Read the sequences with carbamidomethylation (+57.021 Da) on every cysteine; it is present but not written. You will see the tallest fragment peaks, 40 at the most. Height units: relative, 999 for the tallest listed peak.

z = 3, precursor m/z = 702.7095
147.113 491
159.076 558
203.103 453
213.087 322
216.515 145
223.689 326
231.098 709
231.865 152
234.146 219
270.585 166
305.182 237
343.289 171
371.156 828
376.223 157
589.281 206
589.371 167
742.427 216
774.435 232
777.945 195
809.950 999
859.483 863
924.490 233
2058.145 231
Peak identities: y1 = 147.113, y2 = 234.146, y3 = 305.182, y4 = 376.223, y14++ = 774.435, y15++ = 809.950, y16++ = 859.483, b2 = 159.076, y14-CH4SO++ = 742.427, y15-CH4SO++ = 777.945, b4-H2O = 371.156, internal TE-CO = 203.103, internal TE-H2O = 213.087, internal TE = 231.098
Peptide candidates:
- SATEVASM(+15.99)ILRIDDVIAASK	90%
Backbone bonds with an ion: 8 of 19; Protein's organism: Nitrososphaera viennensis; Observed mass: 2105.107 Da; Order not fixed by the main ion series: S1-A2, T3-E4, S7-I16

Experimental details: The analysed material came from Nitrososphaera viennensis EN76. The sample: strain: EN76; material: cells; treatment: copper limitation (TETA chelator); time: 13 days; extract: TRIzol protein extract. The sample was digested using trypsin. The mass spectrometer was Q Exactive Plus. The peak lists were processed by MaxQuant, which moves fragments of known charge to their 1+ m/z.